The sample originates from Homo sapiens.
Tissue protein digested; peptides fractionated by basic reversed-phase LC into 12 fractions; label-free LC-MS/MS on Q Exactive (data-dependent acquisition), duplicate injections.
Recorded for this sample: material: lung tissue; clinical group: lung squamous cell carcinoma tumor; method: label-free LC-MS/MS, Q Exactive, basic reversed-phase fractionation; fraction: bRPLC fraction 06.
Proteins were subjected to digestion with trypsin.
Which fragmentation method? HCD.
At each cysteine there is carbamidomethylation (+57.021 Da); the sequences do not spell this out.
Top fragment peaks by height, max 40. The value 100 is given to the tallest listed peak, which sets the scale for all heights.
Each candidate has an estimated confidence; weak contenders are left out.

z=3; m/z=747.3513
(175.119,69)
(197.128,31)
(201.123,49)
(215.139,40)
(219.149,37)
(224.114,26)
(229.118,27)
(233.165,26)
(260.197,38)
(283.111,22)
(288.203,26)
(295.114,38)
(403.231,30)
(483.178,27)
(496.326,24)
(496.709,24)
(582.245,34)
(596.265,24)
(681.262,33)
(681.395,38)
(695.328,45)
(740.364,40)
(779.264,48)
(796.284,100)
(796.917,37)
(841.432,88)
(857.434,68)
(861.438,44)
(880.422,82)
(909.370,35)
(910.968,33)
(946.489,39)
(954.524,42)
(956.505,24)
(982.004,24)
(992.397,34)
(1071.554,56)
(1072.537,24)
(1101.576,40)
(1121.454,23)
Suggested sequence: [Carbamyl]-NHQEEDLTEFLCANHVLK (confident)
Modifications: carbamylation on the N-terminus
Chemical formula: C95H146N28O33S
Precursor mass error: -0.3 ppm
Explained intensity: 40%
Bond coverage: 10 of 17
Source protein: Protein canopy homolog 3 (CNPY3, Q9BT09)
Location: 183-200
Precursor neutral mass: 2239.032 Da
Peaks accounted for: 260.197 [y2]; 295.114 [b2]; 483.178 [CANH internal]; 496.326 [y4]; 496.709 [b8-18^2+]; 681.262 [b5]; 681.395 [y6]; 779.264 [b6-17]; 796.284 [b6]; 841.432 [y7]; 909.370 [b7]; 954.524 [y8]; 992.397 [b8-18]; 1101.576 [y9]; 1121.454 [b9-18]